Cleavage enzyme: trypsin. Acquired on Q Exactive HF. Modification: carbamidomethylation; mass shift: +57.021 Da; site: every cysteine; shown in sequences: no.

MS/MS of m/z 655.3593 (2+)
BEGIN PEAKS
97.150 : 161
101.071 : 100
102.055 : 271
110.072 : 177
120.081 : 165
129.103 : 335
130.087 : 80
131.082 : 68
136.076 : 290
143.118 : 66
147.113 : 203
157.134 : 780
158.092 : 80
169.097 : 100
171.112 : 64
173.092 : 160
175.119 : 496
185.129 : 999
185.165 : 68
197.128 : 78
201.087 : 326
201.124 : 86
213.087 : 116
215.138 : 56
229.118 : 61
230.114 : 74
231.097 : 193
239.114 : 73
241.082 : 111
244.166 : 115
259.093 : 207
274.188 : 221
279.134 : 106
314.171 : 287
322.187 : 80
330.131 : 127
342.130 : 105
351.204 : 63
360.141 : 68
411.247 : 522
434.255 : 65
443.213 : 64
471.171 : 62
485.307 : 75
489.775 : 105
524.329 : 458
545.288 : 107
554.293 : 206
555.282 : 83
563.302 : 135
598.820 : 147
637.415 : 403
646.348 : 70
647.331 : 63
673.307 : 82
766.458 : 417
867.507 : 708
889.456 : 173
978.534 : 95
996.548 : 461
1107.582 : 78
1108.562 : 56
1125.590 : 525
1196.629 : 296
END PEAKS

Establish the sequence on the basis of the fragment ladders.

The 2+ precursor ion, m/z 655.3593, has neutral mass 1308.704 Da.

y series, C-terminal end first, starting from the mass of water plus a proton (19.018):
y1 175.119: +156.101 = R
y2 274.188: +99.069 = V
y3 411.247: +137.059 = H
y4 524.329: +113.082 = L/I
y5 637.415: +113.086 = L/I
y6 766.458: +129.043 = E
y7 867.507: +101.049 = T
y8 996.548: +129.041 = E
y9 1125.590: +129.042 = E
y10 1196.629: +71.039 = A
Mass difference, last y ion to MH+: 113.08 = L/I

From the N-terminus, the b series, with one proton (1.007) as its origin:
b2 185.129: +184.122 = possibly A + L/I
b3 314.171: +129.042 = E
b4 443.213: +129.042 = E
b6 673.307: +230.094 = possibly E + T, or M + V

The peptide IAEETEIIHVR is the match, with a theoretical mass of 1308.704 Da. The masses do not tell L from I, so that choice is not read from the ladders.

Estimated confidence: 0.99
What each peak is:
175.119,y1
274.188,y2
411.247,y3
524.329,y4
637.415,y5
766.458,y6
867.507,y7
434.255,y7++
996.548,y8
1125.590,y9
563.302,y9++
1196.629,y10
598.820,y10++
185.129,b2
314.171,b3
443.213,b4
673.307,b6
158.092,y1-NH3
978.534,y8-H2O
489.775,y8-H2O++
1107.582,y9-H2O
1108.562,y9-NH3
554.293,y9-H2O++
157.134,a2
646.348,precursor-H2O++
173.092,int AE-CO
201.087,int AE
213.087,int ET-H2O
231.097,int ET
241.082,int EE-H2O
259.093,int EE
330.131,int AEE
342.130,int EET-H2O
360.141,int EET
102.055,imm. E
110.072,imm. H